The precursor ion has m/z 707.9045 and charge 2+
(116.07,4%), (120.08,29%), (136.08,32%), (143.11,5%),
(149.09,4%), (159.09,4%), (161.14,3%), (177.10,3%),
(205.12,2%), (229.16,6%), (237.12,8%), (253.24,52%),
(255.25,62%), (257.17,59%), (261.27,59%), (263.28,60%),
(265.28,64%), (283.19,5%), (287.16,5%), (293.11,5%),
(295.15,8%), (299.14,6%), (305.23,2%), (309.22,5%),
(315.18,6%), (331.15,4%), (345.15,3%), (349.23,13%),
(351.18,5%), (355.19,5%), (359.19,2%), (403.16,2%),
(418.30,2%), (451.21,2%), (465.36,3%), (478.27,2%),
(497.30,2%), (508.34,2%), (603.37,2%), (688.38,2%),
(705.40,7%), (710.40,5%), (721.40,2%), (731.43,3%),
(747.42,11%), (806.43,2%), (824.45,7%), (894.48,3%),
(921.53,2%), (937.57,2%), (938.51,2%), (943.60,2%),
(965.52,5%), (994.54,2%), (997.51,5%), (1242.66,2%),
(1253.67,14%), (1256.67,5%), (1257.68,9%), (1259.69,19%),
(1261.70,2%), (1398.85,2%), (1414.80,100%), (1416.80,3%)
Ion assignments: precursor+ 1414.80, y2-NH3+ 257.17, Imm-Y 136.08, Imm-F 120.08, b4+ 824.45, y6+ 705.40, b3+ 710.40, y8+ 997.51, b6+ 994.54, y4+ 478.27, y6-NH3+ 688.38, b4-H2O+ 806.43, b1+ 418.30
Best candidate: [TMTpro]-LYENLGFVR - 0.98
Elemental formula: C60[13C]7H104N14[15N]2O17 | Theoretical neutral mass: 1413.7941 Da | Precursor mass error: +0.3 ppm | Cleavages seen: 5 of 8 | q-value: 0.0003 | Residues whose order the peaks leave open: Y2-E3, F7-R9

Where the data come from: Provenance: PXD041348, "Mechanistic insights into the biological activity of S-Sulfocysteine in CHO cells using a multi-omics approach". Source organism: Cricetulus griseus. Conditions of this sample: run type: fraction series; strain: CHO-K1 GS; material: cells; extract: tryptic peptides, high pH reversed-phase fraction; fraction: fraction 3. Protein digestion was performed with trypsin. MS instrument: timsTOF Pro.